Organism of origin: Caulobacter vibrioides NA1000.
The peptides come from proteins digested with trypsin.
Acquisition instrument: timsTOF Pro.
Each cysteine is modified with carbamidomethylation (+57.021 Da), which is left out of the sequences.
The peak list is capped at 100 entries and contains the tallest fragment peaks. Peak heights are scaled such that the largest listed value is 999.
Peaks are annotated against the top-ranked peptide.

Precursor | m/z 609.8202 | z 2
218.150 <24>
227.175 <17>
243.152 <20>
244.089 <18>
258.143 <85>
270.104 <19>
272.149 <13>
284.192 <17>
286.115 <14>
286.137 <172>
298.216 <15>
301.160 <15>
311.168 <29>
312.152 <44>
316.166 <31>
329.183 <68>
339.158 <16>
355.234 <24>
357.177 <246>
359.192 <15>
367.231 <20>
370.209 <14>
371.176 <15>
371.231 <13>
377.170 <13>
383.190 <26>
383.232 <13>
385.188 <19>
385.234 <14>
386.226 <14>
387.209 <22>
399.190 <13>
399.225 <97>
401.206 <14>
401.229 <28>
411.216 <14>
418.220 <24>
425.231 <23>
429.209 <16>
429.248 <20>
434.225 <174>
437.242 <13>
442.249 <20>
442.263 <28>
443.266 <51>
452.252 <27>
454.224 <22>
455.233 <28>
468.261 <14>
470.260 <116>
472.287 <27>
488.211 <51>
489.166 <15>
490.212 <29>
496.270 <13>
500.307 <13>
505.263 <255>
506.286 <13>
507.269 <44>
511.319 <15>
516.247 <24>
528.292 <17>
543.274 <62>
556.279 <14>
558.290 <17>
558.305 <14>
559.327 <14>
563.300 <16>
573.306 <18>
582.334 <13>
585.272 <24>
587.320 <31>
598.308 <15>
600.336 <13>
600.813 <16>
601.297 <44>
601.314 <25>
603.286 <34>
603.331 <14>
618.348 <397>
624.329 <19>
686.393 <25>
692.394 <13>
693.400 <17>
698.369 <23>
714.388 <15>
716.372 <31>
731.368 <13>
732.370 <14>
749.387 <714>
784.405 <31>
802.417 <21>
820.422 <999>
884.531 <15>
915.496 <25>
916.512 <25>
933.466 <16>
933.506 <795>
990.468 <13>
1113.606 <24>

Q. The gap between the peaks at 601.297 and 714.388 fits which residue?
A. The step is 113.091; leucine or isoleucine (L/I) has residue mass 113.084 and matches it.

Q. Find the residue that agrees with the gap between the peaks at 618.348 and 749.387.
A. A difference of 131.039 is observed; it matches methionine (M), residue mass 131.040.

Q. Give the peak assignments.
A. y2 218.150, y4 434.225, y5 505.263, y6 618.348, y7 749.387, y8 820.422, y9 933.506, b3 286.137, b4 399.225, b5 470.260, b6 601.297, b7 714.388, y3-H2O 329.183, y6-H2O 600.336, y6-NH3²⁺ 301.160, y7-H2O 731.368, y8-H2O 802.417, y9-H2O 915.496, b5-H2O 452.252, a3 258.143, a4 371.231, a5 442.263, a6 573.306, a7 686.393, p-H2O²⁺ 600.813, p-NH3²⁺ 601.314, internal-IL 227.175, internal-GILA 355.234, internal-AMLA 387.209, internal-LASE 401.206

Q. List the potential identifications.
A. DGILAMLASEAK
Confidence: high, 99%
Other candidates: -

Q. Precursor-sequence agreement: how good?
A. The theoretical m/z is 609.8236, which gives an error of -5.5 ppm.

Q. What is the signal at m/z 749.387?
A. m/z 749.387 corresponds to y7, i.e. the last 7 residues (MLASEAK), charge 1+.

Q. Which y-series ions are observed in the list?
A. y2, y4, y5, y6, y7, y8 and y9.